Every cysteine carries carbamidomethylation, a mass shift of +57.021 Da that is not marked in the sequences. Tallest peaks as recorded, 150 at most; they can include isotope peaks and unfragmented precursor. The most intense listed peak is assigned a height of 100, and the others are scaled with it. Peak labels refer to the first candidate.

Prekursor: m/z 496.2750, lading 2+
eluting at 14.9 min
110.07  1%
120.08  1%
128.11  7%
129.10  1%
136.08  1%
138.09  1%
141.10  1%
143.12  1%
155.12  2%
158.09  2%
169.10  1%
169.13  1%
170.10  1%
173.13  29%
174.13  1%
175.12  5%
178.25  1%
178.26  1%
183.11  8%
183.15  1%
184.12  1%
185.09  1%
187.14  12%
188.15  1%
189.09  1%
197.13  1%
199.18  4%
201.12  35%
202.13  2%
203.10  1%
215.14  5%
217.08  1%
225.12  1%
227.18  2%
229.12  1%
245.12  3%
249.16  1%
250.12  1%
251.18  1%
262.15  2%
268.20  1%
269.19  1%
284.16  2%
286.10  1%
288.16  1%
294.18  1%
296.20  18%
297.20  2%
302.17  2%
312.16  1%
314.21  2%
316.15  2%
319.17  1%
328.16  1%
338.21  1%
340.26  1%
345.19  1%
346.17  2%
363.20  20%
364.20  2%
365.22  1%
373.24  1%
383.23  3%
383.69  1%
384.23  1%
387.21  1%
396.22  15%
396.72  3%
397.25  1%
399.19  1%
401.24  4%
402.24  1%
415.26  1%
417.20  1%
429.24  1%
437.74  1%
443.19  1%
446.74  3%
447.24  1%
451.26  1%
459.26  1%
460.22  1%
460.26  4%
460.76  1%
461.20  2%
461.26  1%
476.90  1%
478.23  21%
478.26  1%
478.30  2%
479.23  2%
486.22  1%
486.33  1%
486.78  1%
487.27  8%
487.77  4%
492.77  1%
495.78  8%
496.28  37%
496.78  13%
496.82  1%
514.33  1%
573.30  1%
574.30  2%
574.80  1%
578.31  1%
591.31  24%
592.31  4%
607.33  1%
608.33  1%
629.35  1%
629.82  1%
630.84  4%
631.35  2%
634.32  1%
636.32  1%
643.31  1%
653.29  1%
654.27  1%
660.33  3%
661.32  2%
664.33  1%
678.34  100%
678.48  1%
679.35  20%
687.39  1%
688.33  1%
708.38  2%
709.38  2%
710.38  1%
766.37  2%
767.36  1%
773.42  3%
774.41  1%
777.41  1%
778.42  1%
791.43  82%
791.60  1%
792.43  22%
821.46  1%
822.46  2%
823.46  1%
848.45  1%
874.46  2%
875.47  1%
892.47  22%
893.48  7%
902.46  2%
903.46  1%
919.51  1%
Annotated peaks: no ion series assigned
Top candidate: unknown
Measured neutral mass: 990.535 Da

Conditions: Sampled organism(s): Homo sapiens. Enzyme used for proteolysis: trypsin. The mass spectrometer used was Orbitrap Fusion Lumos, with HCD as the fragmentation method.